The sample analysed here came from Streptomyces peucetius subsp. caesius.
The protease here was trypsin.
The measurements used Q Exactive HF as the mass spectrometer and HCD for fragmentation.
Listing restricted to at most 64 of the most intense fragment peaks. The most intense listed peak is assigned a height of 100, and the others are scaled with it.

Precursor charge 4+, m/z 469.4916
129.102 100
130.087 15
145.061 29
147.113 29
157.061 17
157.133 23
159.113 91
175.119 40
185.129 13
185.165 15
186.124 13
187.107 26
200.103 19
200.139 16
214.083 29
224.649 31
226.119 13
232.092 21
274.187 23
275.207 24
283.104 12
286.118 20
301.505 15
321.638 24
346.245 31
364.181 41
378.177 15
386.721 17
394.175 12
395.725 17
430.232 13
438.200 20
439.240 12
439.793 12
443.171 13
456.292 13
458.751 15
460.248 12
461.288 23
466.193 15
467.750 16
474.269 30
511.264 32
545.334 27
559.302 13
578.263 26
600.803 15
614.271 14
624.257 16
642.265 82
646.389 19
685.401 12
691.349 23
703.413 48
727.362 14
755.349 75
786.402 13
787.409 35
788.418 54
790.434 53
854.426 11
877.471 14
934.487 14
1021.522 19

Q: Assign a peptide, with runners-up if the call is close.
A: TM[+15.9949]GHAGAIVSGSSGTAQAKK
Conf.: 0.99

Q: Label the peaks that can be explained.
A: y1-H2O at 129.102, internal VS-CO at 159.113, b7 at 642.265, b8 at 755.349, y8 at 790.434, y7 at 703.413, y11²⁺ at 511.264, y3 at 346.245, internal SGS-H2O at 214.083, y1 at 147.113, internal SG at 145.061, y5 at 545.334, internal VS at 187.107, b7-CH4SO at 578.263, y2 at 275.207, b7²⁺ at 321.638, b8-CH4SO at 691.349, internal AI-CO at 157.133, internal SGS at 232.092, b6²⁺ at 286.118, y11 at 1021.522, internal AQ at 200.103, y6 at 646.389, y8²⁺ at 395.725, y8-H2O²⁺ at 386.721, y10²⁺ at 467.750, internal AK at 200.139, b7-H2O at 624.257, y1-NH3 at 130.087, b8²⁺ at 378.177, y10-H2O²⁺ at 458.751, a7 at 614.271, y9 at 877.471, y10 at 934.487, internal AI at 185.129, b4 at 443.171, y9-H2O²⁺ at 430.232, y4-H2O at 456.292, y9²⁺ at 439.240, y7-H2O at 685.401, b9 at 854.426